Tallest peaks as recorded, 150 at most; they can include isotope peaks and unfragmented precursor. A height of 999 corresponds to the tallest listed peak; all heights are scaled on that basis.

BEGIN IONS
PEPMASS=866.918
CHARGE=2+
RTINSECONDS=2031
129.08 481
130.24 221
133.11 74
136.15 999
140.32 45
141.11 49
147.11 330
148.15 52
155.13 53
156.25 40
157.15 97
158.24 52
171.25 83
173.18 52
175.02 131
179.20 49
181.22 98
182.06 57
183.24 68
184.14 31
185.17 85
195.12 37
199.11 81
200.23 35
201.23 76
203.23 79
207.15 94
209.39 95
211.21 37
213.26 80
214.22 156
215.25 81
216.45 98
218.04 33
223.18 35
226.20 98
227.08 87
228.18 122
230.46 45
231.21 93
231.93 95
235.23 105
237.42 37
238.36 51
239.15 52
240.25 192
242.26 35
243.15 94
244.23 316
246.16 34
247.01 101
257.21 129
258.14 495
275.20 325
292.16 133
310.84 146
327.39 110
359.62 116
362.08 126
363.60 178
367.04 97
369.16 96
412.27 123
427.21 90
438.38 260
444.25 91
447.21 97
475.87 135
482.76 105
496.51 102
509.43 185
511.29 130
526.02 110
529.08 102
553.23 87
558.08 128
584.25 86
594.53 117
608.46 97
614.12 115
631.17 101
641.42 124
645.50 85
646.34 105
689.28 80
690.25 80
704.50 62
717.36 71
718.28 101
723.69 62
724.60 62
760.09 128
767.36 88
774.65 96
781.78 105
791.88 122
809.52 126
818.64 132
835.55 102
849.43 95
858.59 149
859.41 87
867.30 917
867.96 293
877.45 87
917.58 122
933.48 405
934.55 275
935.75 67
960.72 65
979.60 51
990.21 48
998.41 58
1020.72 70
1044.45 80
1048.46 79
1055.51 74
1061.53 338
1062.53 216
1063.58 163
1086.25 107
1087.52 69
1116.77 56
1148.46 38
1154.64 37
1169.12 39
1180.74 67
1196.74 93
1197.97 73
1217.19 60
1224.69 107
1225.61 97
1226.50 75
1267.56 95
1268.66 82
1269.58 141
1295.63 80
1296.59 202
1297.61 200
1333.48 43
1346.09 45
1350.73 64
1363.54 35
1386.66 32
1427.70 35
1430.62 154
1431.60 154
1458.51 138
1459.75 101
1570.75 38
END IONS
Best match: RVENFATDQYAYQK (0.99)
Molecular formula: C77H113N21O25
Annotation:
mz,ion
147.11,y1
275.20,y2
438.38,y3
509.43,y4
1087.52,y9
646.34,b5
717.36,b6
933.48,b8
1061.53,b9
1224.69,b10
1295.63,b11
257.21,y2-H2O
258.14,y2-NH3
998.41,y8-H2O
239.15,b2-NH3
228.18,a2
129.08,a1 or y1-H2O
136.15,imm. Y
934.55,b8 M+1
1062.53,b9 M+1
1225.61,b10 M+1

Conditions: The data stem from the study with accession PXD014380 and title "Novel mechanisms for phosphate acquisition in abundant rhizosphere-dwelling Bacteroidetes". Organism: Flavobacterium sp. 316. The protease here was trypsin. Spectra from Orbitrap Fusion ETD. Fragment tolerance: 0.5 m/z.